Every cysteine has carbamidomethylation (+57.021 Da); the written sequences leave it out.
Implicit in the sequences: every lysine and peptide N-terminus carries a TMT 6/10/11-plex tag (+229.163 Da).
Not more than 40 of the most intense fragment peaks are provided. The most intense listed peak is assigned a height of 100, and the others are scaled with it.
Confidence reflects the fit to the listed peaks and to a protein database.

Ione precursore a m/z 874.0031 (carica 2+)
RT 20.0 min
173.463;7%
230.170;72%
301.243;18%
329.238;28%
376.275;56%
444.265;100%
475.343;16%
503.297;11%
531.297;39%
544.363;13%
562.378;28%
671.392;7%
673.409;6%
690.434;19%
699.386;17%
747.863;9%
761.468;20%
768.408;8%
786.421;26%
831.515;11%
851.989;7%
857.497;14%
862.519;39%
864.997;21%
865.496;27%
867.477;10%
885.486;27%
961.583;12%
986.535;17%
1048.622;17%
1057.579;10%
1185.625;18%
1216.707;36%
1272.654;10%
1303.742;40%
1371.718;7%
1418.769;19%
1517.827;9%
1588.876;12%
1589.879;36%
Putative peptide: VDSPASVTAQSVK
Confidence: 99%
Calculated mass: 1745.9929 Da
Error: -0.7 ppm
Backbone bonds with an ion: 11 of 12
Neutral mass: 1745.992 Da
Fragment matches:
173.463;7% unassigned
230.170;72% intact tag
301.243;18% a1
329.238;28% b1
376.275;56% y1
444.265;100% b2
475.343;16% y2
503.297;11% a3
531.297;39% b3
544.363;13% y3-H2O
562.378;28% y3
671.392;7% a5
673.409;6% y4-NH3
690.434;19% y4
699.386;17% b5
747.863;9% unassigned
761.468;20% y5
768.408;8% b6-H2O
786.421;26% b6
831.515;11% unassigned
851.989;7% unassigned
857.497;14% a7
862.519;39% y6
864.997;21% prec-H2O++
865.496;27% prec-NH3++
867.477;10% b7-H2O
885.486;27% b7
961.583;12% y7
986.535;17% b8
1048.622;17% y8
1057.579;10% b9
1185.625;18% b10
1216.707;36% y10
1272.654;10% b11
1303.742;40% y11
1371.718;7% b12
1418.769;19% y12
1517.827;9% unassigned
1588.876;12% unassigned
1589.879;36% unassigned

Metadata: Material from Arabidopsis thaliana was analysed. Experimental condition: material: seedling. Digestion of the proteins employed trypsin. The measurements used Q Exactive as the mass spectrometer and HCD for fragmentation.